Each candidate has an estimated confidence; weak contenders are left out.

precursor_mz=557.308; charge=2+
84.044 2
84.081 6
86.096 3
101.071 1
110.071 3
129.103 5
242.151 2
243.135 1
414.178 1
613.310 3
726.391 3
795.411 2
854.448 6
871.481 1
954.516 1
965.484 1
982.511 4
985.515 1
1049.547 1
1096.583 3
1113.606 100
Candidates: {"KAFEHLQQL": "confident, 99%"}
Molecular formula: C51H80N14O14
Calculated monoisotopic mass: 1112.5978 Da
Backbone bonds with an ion: 5 of 8
Protein match: Origin recognition complex subunit 4 (ORC4, O43929)
Position in protein: 374-382
Protein's organism: Homo sapiens
Measured neutral mass: 1112.601 Da
Fragment assignments: precursor (1113.606), imm K-NH3 (84.081), b7 (854.448), b8 (982.511), imm H (110.071), imm L/I (86.096), b6 (726.391), b5 (613.310), y2-H2O (242.151), imm E-H2O (84.044), imm Q (101.071), y2-NH3 (243.135), b8-NH3 (965.484), y8 (985.515), a8 (954.516)

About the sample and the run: In terms of species, the sample is from Homo sapiens. Sample details: run type: fraction series; strain: SK-N-MC expressing HLA-A*02:01; material: cells; health: Ewing sarcoma; treatment: untreated; extract: HLA class I peptides (bb7.2 immunoprecipitation); fraction: 8. These peptides were analyzed without prior protease digestion. Mass spectrometer: Orbitrap Fusion.